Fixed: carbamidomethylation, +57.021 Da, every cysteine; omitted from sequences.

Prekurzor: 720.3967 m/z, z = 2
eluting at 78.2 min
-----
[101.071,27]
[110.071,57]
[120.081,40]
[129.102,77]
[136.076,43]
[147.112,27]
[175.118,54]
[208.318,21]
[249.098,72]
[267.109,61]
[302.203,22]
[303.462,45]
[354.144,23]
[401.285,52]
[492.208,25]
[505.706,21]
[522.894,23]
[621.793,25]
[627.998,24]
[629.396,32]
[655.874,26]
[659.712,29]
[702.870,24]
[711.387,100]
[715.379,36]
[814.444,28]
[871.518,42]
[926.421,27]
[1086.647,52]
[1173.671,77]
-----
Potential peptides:
* EHSSKELLDLLR (prob. 99%)
Mods: none | Theoretical neutral mass: 1438.7780 Da | Matched intensity: 54% | Protein: tRNA-dihydrouridine synthase (BATR1942_01630, A0ABM5LUA1) | Location: 248-259 | Observed mass: 1438.779 Da
Marked peaks: 175.118: y1, 401.285: y3, 629.396: y5, 871.518: y7, 1086.647: y9, 1173.671: y10, 655.874: y11++, 267.109: b2, 354.144: b3, 249.098: b2-H2O, 711.387: precursor-H2O++, 110.071: imm H

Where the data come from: The sample was prepared from Bacillus atrophaeus ATCC 9372. Sample details: strain: ATCC 9372; material: spores; extract: SDS-PAGE single band, trypsin digest. Peptides were generated by digestion with trypsin. Run on Q Exactive HF.